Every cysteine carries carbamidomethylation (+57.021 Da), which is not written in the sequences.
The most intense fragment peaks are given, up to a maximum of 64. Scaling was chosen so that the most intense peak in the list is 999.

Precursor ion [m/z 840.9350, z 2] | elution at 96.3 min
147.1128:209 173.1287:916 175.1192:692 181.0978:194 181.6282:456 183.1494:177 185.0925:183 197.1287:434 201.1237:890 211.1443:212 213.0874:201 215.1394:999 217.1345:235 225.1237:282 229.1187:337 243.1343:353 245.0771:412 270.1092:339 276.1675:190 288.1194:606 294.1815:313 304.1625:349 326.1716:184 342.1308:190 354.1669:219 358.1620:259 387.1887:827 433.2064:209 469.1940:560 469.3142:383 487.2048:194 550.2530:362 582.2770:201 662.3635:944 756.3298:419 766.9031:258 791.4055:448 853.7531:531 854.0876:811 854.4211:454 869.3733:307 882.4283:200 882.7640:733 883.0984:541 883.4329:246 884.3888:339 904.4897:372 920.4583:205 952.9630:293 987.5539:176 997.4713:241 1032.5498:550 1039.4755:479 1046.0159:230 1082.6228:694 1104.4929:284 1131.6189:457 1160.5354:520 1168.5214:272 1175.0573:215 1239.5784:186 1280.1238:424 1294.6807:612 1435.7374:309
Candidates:
* [Acetyl]-STGVYVQLEPLNYR	99%
Modifications: acetylation on the N-terminus
Molecular formula: C76H117N19O24
Calculated monoisotopic mass: 1679.8519 Da
Explained intensity: 25%
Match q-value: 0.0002
Measured neutral mass: 1679.855 Da
Order not shown by the fragments: S1-G3, P10-Y13
Fragment matches:
175.12,y1
213.09,b2-H2O
270.11,b3-H2O
288.12,b3
387.19,b4
550.25,b5
662.36,y5
791.41,y6
904.49,y7
1032.55,y8
1131.62,y9
1294.68,y10

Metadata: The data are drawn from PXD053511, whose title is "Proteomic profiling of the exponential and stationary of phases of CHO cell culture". Organism: Cricetulus griseus. Protease for the digest: trypsin. Acquisition: HCD on Orbitrap Eclipse.